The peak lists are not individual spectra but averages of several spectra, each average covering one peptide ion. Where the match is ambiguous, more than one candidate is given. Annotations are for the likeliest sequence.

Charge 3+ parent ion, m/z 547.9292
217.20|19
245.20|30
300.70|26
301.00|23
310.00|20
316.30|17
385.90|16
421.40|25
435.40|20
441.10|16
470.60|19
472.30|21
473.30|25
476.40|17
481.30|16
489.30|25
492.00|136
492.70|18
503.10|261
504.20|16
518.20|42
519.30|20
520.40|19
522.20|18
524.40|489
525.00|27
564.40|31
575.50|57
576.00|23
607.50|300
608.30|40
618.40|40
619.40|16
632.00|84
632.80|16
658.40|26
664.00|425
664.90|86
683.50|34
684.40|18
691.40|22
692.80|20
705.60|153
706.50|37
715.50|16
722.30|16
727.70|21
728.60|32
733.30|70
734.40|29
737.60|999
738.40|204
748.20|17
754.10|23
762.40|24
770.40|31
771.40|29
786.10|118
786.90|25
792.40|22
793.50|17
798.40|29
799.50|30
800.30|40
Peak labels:
  472.30 y3-NH3
  489.30 y3
  492.00 y11+++
  524.40 y12+++
  607.50 y9++
  618.40 y4
  619.40 y4 isotope
  664.00 y10++
  691.40 b6
  733.30 y5
  734.40 y5 isotope
  737.60 y11++
  762.40 b7
  786.10 y12++
Leading candidate: APFLDM(+15.99)AFDEWRK (99%)
Modifications: oxidation on M6
Calculated monoisotopic mass: 1640.7657 Da
Intensity explained: 59%
Protein: Uncharacterized oxidoreductase YohF (yohF, P33368)
Residues: 94-106
Taxon: Escherichia coli
Residues the ladder does not order: D5-M6, W11-K13

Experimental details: The sample was sourced from Escherichia coli. Fragment ions were generated by CID. Expect fragment mass errors of up to 0.5 m/z.